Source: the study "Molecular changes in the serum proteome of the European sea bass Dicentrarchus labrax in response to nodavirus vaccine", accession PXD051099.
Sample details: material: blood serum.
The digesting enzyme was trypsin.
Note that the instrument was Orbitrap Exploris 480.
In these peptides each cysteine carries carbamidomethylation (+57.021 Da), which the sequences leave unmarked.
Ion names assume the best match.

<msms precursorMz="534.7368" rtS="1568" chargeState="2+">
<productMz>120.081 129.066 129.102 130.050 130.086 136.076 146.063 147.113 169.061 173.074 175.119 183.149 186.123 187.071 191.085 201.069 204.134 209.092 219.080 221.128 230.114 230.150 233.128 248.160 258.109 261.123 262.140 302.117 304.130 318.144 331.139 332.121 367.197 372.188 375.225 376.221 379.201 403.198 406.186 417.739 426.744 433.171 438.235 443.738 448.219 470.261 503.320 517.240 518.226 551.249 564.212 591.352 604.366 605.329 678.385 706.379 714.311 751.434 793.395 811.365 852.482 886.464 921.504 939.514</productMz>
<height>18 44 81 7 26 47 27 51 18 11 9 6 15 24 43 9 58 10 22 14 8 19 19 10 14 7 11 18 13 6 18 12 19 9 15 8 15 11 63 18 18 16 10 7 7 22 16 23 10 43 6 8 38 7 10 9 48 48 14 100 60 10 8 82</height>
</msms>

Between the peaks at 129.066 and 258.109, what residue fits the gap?
A difference of 129.043 is observed; it matches glutamate (E), residue mass 129.043.

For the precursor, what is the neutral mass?
1067.459 Da, where the mass equals 2 times (m/z − 1.00728).

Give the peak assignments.
147.113 (y1), 248.160 (y2), 379.201 (y3), 551.249 (y5), 714.311 (y6), 811.365 (y7), 406.186 (y7++), 129.066 (b2), 258.109 (b3), 518.226 (b5), 129.102 (y1-H2O), 130.086 (y1-NH3), 230.150 (y2-H2O), 230.114 (a3), 318.144 (int PYG), 433.171 (int PYGD), 564.212 (int PYGDM), 136.076 (Imm-Y)

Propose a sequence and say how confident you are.
AGEPYGDMTK
Confidence: 0.99